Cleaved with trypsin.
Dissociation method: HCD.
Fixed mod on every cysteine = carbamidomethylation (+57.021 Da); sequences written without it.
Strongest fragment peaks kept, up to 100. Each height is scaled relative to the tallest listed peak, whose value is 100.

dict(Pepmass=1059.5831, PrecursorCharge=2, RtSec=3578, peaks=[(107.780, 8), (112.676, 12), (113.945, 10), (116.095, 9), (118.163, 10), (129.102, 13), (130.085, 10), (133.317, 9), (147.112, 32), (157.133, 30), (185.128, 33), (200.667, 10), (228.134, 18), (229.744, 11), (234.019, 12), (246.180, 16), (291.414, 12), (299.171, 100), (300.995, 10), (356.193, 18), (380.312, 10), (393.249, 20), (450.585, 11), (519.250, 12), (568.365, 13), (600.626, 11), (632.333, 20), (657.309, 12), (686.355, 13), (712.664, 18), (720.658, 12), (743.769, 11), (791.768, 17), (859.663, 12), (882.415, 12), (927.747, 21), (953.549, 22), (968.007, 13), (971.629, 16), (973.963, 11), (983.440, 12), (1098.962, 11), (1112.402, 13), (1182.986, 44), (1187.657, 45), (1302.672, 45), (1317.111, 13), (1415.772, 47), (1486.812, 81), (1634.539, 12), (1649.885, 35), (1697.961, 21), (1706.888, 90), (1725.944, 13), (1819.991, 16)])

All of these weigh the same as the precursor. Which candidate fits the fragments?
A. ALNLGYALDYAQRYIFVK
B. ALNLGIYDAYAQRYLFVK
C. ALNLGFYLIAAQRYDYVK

Pick A, ALNLGYALDYAQRYIFVK.

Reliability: firm, 99%
Peak labels: 129.102: y1-H2O; 130.085: y1-NH3; 147.112: y1; 157.133: a2; 185.128: b2; 228.134: LN internal; 246.180: y2; 299.171: b3; 393.249: y3; 632.333: b6; 686.355: b7-NH3; 953.549: y7; 1187.657: y9; 1302.672: y10; 1415.772: y11; 1486.812: y12; 1649.885: y13; 1706.888: y14; 1819.991: y15